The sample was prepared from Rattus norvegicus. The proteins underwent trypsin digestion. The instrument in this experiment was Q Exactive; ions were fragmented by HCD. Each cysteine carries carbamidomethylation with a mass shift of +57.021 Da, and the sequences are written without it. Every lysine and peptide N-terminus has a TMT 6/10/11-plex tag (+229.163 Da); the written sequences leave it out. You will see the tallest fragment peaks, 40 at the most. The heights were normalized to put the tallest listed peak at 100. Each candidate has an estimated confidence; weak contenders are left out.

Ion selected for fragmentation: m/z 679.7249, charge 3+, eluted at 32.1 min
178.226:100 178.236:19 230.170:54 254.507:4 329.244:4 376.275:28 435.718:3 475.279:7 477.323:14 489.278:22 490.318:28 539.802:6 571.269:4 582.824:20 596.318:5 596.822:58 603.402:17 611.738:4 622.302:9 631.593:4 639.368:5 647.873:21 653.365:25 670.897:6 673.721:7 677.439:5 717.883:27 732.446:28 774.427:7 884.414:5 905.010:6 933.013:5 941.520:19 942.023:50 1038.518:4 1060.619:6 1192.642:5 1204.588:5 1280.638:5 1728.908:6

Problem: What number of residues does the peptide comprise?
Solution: Number of residues: 11.

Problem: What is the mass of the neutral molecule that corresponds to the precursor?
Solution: A neutral mass of 2036.153 Da follows from (m/z − 1.00728) × 3.

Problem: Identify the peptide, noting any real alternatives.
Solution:
  CKTETNIELNK 0.99

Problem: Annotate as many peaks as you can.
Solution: 376.275 [y1], 490.318 [y2], 603.402 [y3], 732.446 [y4], 1060.619 [y7], 489.278 [b4 2+], 539.802 [b5 2+], 1192.642 [b6], 596.822 [b6 2+], 653.365 [b7 2+], 717.883 [b8 2+], 774.427 [b9 2+], 673.721 [precursor-H2O 3+], 230.170 [whole tag]

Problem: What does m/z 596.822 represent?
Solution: m/z 596.822 is b6 2+: the first 6 residues (CKTETN), charge 2+.

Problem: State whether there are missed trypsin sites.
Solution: Total missed: 1 (after K2).